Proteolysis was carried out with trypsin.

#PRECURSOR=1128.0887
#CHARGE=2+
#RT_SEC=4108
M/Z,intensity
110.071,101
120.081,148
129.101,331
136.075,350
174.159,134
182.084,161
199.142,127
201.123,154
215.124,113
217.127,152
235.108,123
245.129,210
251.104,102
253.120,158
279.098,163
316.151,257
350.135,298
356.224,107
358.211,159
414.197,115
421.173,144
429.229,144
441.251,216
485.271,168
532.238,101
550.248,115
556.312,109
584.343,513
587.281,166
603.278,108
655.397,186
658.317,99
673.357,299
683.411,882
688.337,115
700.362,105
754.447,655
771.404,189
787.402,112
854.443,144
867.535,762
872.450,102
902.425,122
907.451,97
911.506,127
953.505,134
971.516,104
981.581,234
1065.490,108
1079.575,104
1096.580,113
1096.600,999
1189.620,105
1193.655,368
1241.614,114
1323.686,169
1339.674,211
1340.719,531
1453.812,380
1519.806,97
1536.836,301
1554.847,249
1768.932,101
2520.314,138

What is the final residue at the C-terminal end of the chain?
It is tyrosine (Y).

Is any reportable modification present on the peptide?
No.

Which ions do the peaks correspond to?
y1+ +Y 182.08
y2+ +A 253.12
b3+ +KNI 356.22
b4+ +E 485.27
b5+ +V 584.34
b6+ +V 683.41
b7+ +A 754.45
b8+ +I 867.54
b9+ +N 981.58
b10+ +D 1096.60
b11+ +P 1193.66
b12+ +F 1340.72
b13+ +I 1453.81
b14+ +T 1554.85
b16+ +VD 1768.93
y2-H2O+ 235.11
b10-NH3+ 1079.58
b12-NH3+ 1323.69
b14-H2O+ 1536.84
TV internal 201.12
PF internal 245.13
DY-CO internal 251.10
DY internal 279.10
TVD internal 316.15
DYA internal 350.14
PFI internal 358.21
AIND internal 414.20
DYAA internal 421.17
PFITVD internal 673.36
immonium F 120.08
immonium Y 136.08

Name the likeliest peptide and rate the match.
1) KNIEVVAINDPFITVDYAAY (secure)

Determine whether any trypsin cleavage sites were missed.
1, on the C-terminal side of K1.

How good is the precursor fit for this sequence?
+4.7 ppm, based on a calculated m/z of 1128.0834.

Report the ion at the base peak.
The peak at m/z 1096.600 is the ion b10+, which here means the first 10 residues (KNIEVVAIND), charge 1+.